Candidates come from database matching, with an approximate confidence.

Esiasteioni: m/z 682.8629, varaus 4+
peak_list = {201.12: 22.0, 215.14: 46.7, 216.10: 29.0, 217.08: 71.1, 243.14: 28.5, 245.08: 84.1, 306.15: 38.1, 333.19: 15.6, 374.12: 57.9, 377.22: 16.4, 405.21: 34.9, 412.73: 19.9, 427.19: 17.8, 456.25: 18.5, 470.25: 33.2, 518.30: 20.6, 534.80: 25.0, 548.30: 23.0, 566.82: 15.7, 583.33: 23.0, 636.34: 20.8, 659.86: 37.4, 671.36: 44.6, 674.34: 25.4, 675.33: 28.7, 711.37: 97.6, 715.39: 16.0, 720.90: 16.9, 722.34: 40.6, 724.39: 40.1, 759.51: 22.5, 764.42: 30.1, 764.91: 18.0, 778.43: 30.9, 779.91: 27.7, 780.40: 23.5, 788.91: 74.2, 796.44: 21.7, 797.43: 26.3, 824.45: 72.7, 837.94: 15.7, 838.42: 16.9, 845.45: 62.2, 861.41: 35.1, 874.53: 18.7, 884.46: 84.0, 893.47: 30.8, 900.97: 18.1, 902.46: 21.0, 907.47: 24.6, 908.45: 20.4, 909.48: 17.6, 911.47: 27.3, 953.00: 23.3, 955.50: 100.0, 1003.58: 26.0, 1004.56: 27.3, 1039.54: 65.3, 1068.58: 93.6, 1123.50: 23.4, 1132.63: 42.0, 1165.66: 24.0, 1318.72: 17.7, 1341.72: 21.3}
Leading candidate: FRPFYLSQLEESVEEDVK[+57.0215]SLKK
ID confidence: 40%
Close rivals: FRPFYLSQLEESVEEDVKSLK[+57.0215]K 30%
These differ only in where the modification sits.
Ion assignments, assuming the first: 711.37 is b5; 788.91 is y13++; 824.45 is b6; 1039.54 is b8; 845.45 is y14++; 374.12 is EED internal; 1132.63 is y9; 724.39 is y12++; 659.86 is y11++; 893.47 is b7-H2O; 779.91 is y13-H2O++; 911.47 is b7; 1003.58 is y8; 780.40 is y13-NH3++; 953.00 is y16++; 548.30 is b4; 759.51 is y6; 412.73 is b6++; 874.53 is y7; 456.25 is b7++; 900.97 is y15-NH3++; 1318.72 is y11; 909.48 is y15++; 715.39 is y12-H2O++; 566.82 is y9++

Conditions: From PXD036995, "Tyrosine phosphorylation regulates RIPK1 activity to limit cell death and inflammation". Sample: Homo sapiens. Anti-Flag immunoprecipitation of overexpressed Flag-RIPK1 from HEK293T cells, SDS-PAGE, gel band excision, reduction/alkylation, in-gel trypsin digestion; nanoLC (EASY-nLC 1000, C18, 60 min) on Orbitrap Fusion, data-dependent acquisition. The sample: strain: HEK293T; material: cells; genotype: overexpression of Flag-tagged human RIPK1; treatment: anti-Flag pull-down of Flag-RIPK1; extract: anti-Flag immunoprecipitate, in-gel tryptic digest. The digestion used trypsin. Precursors were fragmented using HCD; instrument: Orbitrap Fusion.